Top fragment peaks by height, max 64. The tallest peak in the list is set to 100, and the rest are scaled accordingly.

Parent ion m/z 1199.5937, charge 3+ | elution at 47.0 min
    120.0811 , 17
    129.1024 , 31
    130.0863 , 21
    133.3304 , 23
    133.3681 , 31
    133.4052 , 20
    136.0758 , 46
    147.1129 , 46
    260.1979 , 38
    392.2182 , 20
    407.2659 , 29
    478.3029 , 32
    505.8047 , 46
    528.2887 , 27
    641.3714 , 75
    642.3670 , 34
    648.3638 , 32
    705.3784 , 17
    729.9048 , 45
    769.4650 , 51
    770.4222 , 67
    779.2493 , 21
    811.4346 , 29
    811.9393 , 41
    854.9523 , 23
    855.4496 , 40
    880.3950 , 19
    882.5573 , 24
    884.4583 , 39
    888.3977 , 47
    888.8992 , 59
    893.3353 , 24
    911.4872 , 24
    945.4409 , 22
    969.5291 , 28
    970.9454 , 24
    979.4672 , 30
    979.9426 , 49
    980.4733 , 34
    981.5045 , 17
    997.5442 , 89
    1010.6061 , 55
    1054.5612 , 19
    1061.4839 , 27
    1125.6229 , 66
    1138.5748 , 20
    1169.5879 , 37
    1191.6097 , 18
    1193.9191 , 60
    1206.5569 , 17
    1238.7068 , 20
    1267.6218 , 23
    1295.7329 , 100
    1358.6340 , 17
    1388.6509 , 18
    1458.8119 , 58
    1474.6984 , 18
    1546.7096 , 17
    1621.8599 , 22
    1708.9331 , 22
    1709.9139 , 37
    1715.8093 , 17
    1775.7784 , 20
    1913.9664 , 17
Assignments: y1 147.11, y2 260.20, y3 407.27, y4 478.30, y6 769.47, y7 882.56, y9 1010.61, y9++ 505.80, y10 1125.62, y11 1238.71, y12 1295.73, y12++ 648.36, y13 1458.81, y13++ 729.90, y14 1621.86, y14++ 811.43, y15++ 854.95, y16++ 911.49, b5 528.29, b6 641.37, b7 770.42, b8 884.46, b9 997.54, b10 1054.56, b11 1169.59, b13 1474.70, b16 1775.78, b16++ 888.40, y1-H2O 129.10, y1-NH3 130.09, b18-NH3++ 979.94, b19-NH3++ 1061.48, parent-NH3+++ 1193.92, immonium F 120.08, immonium Y 136.08, y14++ M+1 811.94, y15++ M+1 855.45, b16++ M+1 888.90
Assignment: GSLNRIENLGDW[Dioxidation]SADDLSYYGLDGAIKYAFLK [very likely, 85%]
Share of listed intensity explained: 73%
Bonds covered: 22 of 31
Source protein: OmpA/MotB domain protein (Celly_1243, F0RGP2)
Organism: Cellulophaga lytica
Observed mass: 3595.759 Da
Order not shown by the fragments: G1-R5, W12-S13, A14-D16, G24-A25, K27-Y28

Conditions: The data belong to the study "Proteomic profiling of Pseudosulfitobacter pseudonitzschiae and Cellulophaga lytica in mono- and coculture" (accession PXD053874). The study's record names Cellulophaga lytica and Pseudosulfitobacter pseudonitzschiae. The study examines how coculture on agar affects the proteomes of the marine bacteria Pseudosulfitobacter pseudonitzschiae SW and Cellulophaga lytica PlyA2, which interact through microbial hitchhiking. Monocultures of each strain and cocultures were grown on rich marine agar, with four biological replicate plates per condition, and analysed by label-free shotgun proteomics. Recorded for this sample: material: cells from agar colonies; medium: RMAR agar (1.2% agar). Enzyme used for proteolysis: trypsin. Setup: Orbitrap Exploris 480, HCD.